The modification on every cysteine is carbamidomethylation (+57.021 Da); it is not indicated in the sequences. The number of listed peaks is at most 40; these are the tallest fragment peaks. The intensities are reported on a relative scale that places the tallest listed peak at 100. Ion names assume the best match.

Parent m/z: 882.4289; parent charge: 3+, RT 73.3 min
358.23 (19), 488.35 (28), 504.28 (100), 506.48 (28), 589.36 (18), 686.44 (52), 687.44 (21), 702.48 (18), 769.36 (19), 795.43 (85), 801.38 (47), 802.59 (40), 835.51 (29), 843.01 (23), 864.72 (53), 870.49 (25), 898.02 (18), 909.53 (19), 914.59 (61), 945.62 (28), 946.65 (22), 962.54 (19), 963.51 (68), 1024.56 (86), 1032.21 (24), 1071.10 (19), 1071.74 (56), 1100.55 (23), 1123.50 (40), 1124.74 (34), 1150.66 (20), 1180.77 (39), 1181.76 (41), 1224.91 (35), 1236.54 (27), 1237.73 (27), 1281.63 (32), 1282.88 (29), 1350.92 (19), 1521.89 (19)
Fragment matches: 504.28 is y4; 795.43 is y7 +PGH; 909.53 is y8 +N; 1024.56 is y9 +D; 1281.63 is y12 +TGV; 506.48 is b5; 835.51 is b8 +TLD; 1236.54 is b11 +QCI; 1071.74 is b20^2; 488.35 is b5-H2O; 589.36 is b6-H2O; 702.48 is b7-H2O; 963.51 is b9 or y17^2; 1123.50 is b10 or y10; 1180.77 is y11 or y21^2; 1237.73 is b11 M+1
Top hit: TPSGYTLDQCIQTGVDNPGHPFIK
Confidence: 0.90
Modified residues: only the fixed ones | Elemental formula: C116H177N31O38S | Monoisotopic mass: 2644.2592 Da | Intensity explained: 50% | Bonds covered: 8 of 23 | Source protein: Creatine kinase S-type, mitochondrial (Ckmt2, Q6P8J7)

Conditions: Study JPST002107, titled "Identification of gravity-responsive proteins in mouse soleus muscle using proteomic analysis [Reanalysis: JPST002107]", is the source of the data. Sample species: Mus musculus. The sample: strain: C57BL/6J; material: soleus muscle; treatment: spaceflight. Enzyme used for proteolysis: trypsin. Data acquired on LTQ Orbitrap Elite. Fragments were measured at unit resolution, so match them within 0.5 m/z.